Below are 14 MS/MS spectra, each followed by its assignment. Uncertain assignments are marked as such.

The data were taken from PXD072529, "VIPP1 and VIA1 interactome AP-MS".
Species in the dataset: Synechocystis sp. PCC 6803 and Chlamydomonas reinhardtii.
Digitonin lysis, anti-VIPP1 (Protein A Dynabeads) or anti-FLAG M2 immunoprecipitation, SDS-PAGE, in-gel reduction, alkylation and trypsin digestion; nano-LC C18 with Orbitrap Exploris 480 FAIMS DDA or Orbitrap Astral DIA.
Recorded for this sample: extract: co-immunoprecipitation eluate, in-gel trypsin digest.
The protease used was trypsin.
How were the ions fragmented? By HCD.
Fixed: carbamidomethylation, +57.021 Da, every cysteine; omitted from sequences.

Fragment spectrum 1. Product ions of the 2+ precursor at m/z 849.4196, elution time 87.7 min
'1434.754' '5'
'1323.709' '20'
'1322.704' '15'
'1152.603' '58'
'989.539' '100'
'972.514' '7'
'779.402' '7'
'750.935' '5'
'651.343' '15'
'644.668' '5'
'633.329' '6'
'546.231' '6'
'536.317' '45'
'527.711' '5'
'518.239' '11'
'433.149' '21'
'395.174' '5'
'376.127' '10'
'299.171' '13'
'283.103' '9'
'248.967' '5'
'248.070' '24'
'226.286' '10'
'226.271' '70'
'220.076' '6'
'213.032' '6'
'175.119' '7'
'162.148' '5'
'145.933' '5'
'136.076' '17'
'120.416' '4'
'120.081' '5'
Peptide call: SCQGIYPLQN[Deamidated]TFIR (confidence 0.99)
Theoretical neutral mass: 1696.8243 Da | Intensity explained: 74% | Taxon: Chlamydomonas reinhardtii
Fragment annotation: 175.119: y1 | 536.317: y4 | 651.343: y5 | 779.402: y6 | 989.539: y8 | 1152.603: y9 | 1322.704: y11 | 248.070: b2 | 376.127: b3 | 433.149: b4 | 546.231: b5 | 633.329: y5-H2O | 972.514: y8-NH3 | 220.076: a2 | 518.239: a5 | 299.171: internal-QGI | 120.081: F immonium | 136.076: Y immonium | 1323.709: y11 13C

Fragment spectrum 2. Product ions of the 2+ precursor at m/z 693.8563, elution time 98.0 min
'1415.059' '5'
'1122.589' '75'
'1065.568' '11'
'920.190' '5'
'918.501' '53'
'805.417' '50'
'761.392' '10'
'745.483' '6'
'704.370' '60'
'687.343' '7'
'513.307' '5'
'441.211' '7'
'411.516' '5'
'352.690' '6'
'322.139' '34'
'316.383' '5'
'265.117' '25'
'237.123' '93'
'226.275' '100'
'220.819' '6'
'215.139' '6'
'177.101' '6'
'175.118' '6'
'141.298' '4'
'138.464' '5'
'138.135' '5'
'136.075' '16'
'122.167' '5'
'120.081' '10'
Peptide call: TYGFLTPELW[Trp->Kynurenin]R (confidence 0.85)
Theoretical neutral mass: 1385.6980 Da | Intensity explained: 72% | Taxon: Chlamydomonas reinhardtii
Fragment annotation: 175.118: y1 | 704.370: y5 | 352.690: y5^2+ | 805.417: y6 | 918.501: y7 | 1065.568: y8 | 1122.589: y9 | 265.117: b2 | 322.139: b3 | 687.343: y5-NH3 | 237.123: a2 | 215.139: internal-LT | 120.081: F immonium | 136.075: Y immonium

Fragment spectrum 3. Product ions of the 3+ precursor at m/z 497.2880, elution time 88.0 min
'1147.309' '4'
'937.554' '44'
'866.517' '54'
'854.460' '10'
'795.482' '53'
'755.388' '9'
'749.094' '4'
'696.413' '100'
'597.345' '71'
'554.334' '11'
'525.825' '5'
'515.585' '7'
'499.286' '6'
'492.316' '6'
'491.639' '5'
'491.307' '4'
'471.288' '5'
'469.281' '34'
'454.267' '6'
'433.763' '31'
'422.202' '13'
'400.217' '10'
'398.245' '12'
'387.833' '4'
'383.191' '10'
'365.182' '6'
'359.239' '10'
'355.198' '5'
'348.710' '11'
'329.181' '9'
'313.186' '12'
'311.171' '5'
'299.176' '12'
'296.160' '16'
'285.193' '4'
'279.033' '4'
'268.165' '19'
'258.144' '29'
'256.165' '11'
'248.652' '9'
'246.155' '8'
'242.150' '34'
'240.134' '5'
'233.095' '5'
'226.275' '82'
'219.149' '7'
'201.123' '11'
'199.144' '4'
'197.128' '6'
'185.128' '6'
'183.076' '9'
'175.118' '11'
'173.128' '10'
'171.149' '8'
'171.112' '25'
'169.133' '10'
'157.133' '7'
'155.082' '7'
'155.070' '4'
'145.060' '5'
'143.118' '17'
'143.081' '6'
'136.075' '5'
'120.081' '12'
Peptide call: [Glu->pyro-Glu]-EAISGLAAVVTHLAR (confidence 0.75)
Fragment annotation: 175.118: y1 | 246.155: y2 | 359.239: y3 | 248.652: y4^2+ | 597.345: y5 | 299.176: y5^2+ | 696.413: y6 | 348.710: y6^2+ | 795.482: y7 | 398.245: y7^2+ | 866.517: y8 | 433.763: y8^2+ | 937.554: y9 | 469.281: y9^2+ | 525.825: y10^2+ | 554.334: y11^2+ | 183.076: b2 | 296.160: b3 | 383.191: b4 | 365.182: b4-H2O | 422.202: b5-H2O | 155.082: a2 | 268.165: a3 | 355.198: a4 | 143.081: internal-AA | 143.118: internal-GL-CO | 145.060: internal-SG | 157.133: internal-AI-CO | 171.112: internal-GL | 171.149: internal-VV-CO | 173.128: internal-IS-CO | 185.128: internal-AI | 199.144: internal-VV | 201.123: internal-IS | 240.134: internal-ISG-H2O | 242.150: internal-GLA | 256.165: internal-LAA | 258.144: internal-ISG | 313.186: internal-GLAA | 329.181: internal-AISG

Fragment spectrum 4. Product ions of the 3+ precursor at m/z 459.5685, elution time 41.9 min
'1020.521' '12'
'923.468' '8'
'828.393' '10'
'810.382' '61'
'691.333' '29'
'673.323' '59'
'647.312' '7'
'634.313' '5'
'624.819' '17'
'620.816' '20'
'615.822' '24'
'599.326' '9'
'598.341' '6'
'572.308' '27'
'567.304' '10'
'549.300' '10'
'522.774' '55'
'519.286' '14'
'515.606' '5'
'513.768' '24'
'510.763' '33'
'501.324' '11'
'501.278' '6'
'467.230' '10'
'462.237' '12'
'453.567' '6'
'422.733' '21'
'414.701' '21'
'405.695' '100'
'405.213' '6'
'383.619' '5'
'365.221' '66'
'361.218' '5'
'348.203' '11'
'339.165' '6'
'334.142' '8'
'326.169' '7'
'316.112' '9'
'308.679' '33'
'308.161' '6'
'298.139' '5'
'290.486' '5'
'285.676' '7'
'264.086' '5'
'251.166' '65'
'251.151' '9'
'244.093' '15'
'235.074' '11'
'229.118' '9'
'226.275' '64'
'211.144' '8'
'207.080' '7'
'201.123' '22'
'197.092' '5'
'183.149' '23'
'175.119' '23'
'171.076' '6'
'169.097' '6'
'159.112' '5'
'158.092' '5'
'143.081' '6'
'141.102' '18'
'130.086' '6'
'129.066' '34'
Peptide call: no peptide assigned

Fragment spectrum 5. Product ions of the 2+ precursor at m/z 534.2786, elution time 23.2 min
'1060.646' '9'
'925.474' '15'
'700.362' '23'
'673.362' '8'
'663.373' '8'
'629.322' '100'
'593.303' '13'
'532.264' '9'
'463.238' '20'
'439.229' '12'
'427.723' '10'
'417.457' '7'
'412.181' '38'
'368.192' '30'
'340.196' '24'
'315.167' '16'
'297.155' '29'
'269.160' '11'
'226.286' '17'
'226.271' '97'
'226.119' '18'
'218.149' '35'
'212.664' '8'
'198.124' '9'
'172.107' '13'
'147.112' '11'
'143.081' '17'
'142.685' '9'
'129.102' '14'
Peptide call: AAAT[Dehydrated]AAPGAADAK (confidence 0.90)
Theoretical neutral mass: 1066.5407 Da | Intensity explained: 69% | Taxon: Chlamydomonas reinhardtii
Fragment annotation: 147.112: y1 | 218.149: y2 | 629.322: y7 | 315.167: y7^2+ | 700.362: y8 | 427.723: y10^2+ | 925.474: y11 | 463.238: y11^2+ | 143.081: b2 | 297.155: b4 | 368.192: b5 | 439.229: b6 | 593.303: b8 | 129.102: y1-H2O | 269.160: a4 | 340.196: a5 | 226.119: internal-AAT[Dehydrated] | 412.181: internal-PGAAD

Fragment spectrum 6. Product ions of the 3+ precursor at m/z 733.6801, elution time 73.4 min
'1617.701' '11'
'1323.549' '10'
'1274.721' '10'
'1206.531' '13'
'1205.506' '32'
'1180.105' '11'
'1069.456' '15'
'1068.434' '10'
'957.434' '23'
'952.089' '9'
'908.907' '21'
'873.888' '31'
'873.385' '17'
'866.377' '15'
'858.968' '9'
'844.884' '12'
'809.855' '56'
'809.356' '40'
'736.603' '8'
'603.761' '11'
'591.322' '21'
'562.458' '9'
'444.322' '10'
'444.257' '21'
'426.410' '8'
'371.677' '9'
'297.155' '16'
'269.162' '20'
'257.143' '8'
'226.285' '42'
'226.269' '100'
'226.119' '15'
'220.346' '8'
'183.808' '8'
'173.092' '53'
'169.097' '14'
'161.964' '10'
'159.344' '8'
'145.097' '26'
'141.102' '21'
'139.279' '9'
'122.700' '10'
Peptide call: TALPAGAPESVHW[Oxidation]CDFPATR (confidence 0.75)
Fragment annotation: 444.257: y4 | 591.322: y5 | 866.377: y7 | 1205.506: y9 | 1617.701: y13 | 809.356: y13^2+ | 844.884: y14^2+ | 873.385: y15^2+ | 908.907: y16^2+ | 957.434: y17^2+ | 173.092: b2 | 145.097: a2 | 226.119: internal-PAG | 297.155: internal-PAGA | 809.855: y13^2+ 13C | 873.888: y15^2+ 13C

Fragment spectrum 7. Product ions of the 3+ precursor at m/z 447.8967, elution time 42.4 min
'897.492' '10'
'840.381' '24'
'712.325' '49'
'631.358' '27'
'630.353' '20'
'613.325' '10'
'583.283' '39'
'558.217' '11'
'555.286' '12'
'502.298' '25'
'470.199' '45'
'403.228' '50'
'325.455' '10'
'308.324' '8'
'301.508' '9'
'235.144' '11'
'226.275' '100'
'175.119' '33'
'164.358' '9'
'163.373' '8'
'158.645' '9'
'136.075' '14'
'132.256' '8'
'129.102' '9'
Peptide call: [Glu->pyro-Glu]-ESDRLEQVVER (confidence 0.65)
Fragment annotation: 175.119: y1 | 403.228: y3 | 502.298: y4 | 630.353: y5 | 470.199: b4 | 583.283: b5 | 712.325: b6 | 840.381: b7 | 613.325: y5-NH3 | 555.286: a5

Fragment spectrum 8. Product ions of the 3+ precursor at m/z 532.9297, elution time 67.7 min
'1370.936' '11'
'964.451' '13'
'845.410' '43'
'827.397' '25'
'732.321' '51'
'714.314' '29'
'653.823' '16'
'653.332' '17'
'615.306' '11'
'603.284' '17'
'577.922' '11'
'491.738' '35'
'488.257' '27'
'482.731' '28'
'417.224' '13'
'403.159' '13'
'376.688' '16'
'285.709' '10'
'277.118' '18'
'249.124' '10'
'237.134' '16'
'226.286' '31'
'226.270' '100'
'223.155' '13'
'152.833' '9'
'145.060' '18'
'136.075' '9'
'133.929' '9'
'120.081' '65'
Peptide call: GSFE[Dehydrated]IVHIEDAAGNR (confidence 0.85)
Theoretical neutral mass: 1595.7692 Da | Intensity explained: 64% | Taxon: Chlamydomonas reinhardtii
Fragment annotation: 417.224: y4 | 488.257: y5 | 603.284: y6 | 732.321: y7 | 845.410: y8 | 491.738: y9^2+ | 653.332: y12^2+ | 145.060: b2 | 403.159: b4 | 615.306: b6 | 376.688: b7^2+ | 714.314: y7-H2O | 827.397: y8-H2O | 964.451: y9-H2O | 482.731: y9-H2O^2+ | 237.134: internal-VH | 120.081: F immonium

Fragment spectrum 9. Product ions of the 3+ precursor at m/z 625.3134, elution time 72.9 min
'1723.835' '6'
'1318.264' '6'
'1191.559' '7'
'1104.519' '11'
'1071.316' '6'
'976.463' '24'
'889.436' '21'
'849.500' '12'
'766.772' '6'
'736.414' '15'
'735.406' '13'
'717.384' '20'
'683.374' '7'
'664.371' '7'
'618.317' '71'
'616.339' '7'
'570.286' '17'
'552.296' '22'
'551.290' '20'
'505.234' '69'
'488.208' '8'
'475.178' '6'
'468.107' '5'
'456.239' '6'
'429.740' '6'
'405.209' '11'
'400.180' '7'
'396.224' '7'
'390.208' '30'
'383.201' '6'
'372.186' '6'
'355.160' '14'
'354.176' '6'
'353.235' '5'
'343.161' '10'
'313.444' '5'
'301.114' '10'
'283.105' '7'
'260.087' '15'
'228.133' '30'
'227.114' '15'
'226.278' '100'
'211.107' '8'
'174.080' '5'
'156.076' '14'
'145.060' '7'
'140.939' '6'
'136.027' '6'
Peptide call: VQVDQLSGASGDVLN[Deamidated]NTR (confidence 0.98)
Theoretical neutral mass: 1872.9177 Da | Intensity explained: 50% | Taxon: Chlamydomonas reinhardtii
Fragment annotation: 390.208: y3 | 505.234: y4 | 618.317: y5 | 717.384: y6 | 889.436: y8 | 976.463: y9 | 1104.519: y11 | 1191.559: y12 | 228.133: b2 | 570.286: b5 | 683.374: b6 | 488.208: y4-NH3 | 211.107: b2-NH3 | 145.060: internal-SG | 260.087: internal-SGD | 343.161: internal-QVD | 456.239: internal-VDQL

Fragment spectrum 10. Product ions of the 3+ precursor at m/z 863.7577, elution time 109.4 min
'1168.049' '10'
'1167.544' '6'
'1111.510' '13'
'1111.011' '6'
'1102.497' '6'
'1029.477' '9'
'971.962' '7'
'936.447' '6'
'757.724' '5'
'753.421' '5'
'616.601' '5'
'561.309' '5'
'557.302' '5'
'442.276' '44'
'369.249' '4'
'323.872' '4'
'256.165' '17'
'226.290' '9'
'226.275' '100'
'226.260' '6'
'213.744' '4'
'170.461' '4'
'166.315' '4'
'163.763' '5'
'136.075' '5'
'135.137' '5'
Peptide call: AAILYDAIAESQGFYNSPVDPAVR + a sodium ion in place of a proton (+21.982 Da) (site open) (confidence 0.40)
Fragment annotation: 442.276: y4 | 557.302: y5 | 753.421: y7 | 936.447: y17^2+ | 971.962: y18^2+ | 1029.477: y19^2+ | 1111.011: y20^2+ | 1167.544: y21^2+ | 256.165: b3 | 369.249: b4 | 1102.497: y20-NH3^2+ | 136.075: Y immonium | 1111.510: y20^2+ 13C | 1168.049: y21^2+ 13C

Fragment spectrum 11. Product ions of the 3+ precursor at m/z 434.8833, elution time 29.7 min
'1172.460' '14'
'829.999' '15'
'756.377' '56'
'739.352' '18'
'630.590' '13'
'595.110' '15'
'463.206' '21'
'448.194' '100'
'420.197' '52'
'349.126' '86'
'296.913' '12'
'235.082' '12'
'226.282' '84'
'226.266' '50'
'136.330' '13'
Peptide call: HN[Ammonia-loss]NVVPNNHFK (confidence 0.30) / HNN[Ammonia-loss]VVPNNHFK (confidence 0.10)
Fragment annotation (best match): 756.377: y6 | 235.082: b2 | 349.126: b3 | 448.194: b4 | 739.352: y6-NH3 | 420.197: a4 | 463.206: internal-PNNH

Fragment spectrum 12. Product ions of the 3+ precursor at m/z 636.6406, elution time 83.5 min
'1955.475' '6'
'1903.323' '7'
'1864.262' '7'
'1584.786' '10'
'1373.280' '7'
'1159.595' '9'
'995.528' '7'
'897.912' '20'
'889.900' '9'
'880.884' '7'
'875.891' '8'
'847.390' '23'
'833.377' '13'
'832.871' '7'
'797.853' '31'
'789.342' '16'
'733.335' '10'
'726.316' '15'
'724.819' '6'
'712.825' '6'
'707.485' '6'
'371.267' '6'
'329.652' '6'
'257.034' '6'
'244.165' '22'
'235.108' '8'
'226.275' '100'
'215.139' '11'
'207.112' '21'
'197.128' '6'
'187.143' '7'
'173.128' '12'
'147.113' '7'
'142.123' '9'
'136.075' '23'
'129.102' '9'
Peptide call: LTVEGFSNPPLEEVNPK plus a calcium ion in place of two protons (+37.947 Da), site not determined (confidence 0.40)
Fragment annotation: 147.113: y1 | 244.165: y2 | 733.335: y13^2+ | 797.853: y14^2+ | 847.390: y15^2+ | 897.912: y16^2+ | 215.139: b2 | 129.102: y1-H2O | 724.819: y13-NH3^2+ | 789.342: y14-NH3^2+ | 197.128: b2-H2O | 187.143: a2

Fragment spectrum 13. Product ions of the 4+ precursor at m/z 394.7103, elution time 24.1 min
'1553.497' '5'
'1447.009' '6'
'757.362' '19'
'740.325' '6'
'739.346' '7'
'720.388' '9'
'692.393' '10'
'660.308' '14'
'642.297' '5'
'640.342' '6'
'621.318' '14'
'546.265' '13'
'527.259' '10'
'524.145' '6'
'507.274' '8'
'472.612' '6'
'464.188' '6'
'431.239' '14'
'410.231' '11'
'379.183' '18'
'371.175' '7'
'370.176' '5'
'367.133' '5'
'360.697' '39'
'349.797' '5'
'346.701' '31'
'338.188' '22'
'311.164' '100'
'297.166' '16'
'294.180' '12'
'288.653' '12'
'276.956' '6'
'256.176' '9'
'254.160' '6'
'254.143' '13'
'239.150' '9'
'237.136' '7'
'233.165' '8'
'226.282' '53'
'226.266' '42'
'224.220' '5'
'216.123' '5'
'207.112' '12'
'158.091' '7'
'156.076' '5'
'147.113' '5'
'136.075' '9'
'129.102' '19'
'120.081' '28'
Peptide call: VRHNNVVPNN[Deamidated]HFK (confidence 0.98)
Theoretical neutral mass: 1574.8066 Da | Intensity explained: 55% | Taxon: Chlamydomonas reinhardtii
Fragment annotation: 147.113: y1 | 294.180: y2 | 431.239: y3 | 216.123: y3^2+ | 546.265: y4 | 660.308: y5 | 757.362: y6 | 379.183: y6^2+ | 256.176: b2 | 507.274: b4 | 254.143: b4^2+ | 621.318: b5 | 311.164: b5^2+ | 720.388: b6 | 360.697: b6^2+ | 410.231: b7^2+ | 129.102: y1-H2O | 239.150: b2-NH3 | 120.081: b2-NH3^2+ | 692.393: a6 | 367.133: internal-NN[Deamidated]H | 464.188: internal-PNN[Deamidated]H

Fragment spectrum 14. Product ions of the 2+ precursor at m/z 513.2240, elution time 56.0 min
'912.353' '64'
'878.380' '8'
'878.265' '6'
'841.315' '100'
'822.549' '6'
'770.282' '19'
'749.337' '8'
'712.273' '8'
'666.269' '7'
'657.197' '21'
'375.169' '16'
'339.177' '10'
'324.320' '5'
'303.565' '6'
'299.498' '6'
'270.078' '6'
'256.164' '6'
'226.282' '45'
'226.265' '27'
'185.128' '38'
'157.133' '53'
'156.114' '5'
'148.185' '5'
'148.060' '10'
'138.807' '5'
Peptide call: LAALQDDEE and a sodium ion in place of a proton (+21.982 Da), position not fixed by the fragments (confidence 0.90)
Taxon: Chlamydomonas reinhardtii
Fragment annotation: 148.060: y1 | 657.197: y5 | 770.282: y6 | 841.315: y7 | 912.353: y8 | 185.128: b2 | 256.164: b3 | 749.337: b7 | 878.380: b8 | 157.133: a2